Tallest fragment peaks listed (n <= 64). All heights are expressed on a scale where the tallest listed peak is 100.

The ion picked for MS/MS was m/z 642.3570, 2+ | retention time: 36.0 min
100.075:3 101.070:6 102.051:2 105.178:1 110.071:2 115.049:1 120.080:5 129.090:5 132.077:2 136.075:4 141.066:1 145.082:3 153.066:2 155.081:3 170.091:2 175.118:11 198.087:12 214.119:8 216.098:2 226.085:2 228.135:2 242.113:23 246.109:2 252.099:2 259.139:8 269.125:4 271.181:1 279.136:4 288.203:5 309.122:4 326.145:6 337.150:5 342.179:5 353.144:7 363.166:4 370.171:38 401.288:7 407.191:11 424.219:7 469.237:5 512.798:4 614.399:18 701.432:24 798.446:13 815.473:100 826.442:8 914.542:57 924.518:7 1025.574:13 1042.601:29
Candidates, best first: {"[+26.0157]-TNQVNSGGVLLR": 0.80, "something else": 0.20}
Neutral mass: 1282.699 Da
Marked peaks: {"a1": 100.08, "Imm-Q": 101.07, "GG internal": 115.05, "y1": 175.12, "a2": 214.12, "QV internal": 228.14, "b2": 242.11, "y2": 288.20, "a3": 342.18, "b3-NH3": 353.14, "b3": 370.17, "y3": 401.29, "b4": 469.24, "y10-H2O++": 512.80, "y6": 614.40, "y7": 701.43, "y8-NH3": 798.45, "y8": 815.47, "y9": 914.54, "y10-NH3": 1025.57, "y10": 1042.60}

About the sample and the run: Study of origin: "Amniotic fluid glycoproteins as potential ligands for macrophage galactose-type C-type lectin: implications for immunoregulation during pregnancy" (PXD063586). In terms of species, the sample is from Homo sapiens. Recorded for this sample: material: amniotic fluid. The enzyme used for digestion was trypsin. Measurements were performed with Orbitrap Exploris 480 as the instrument.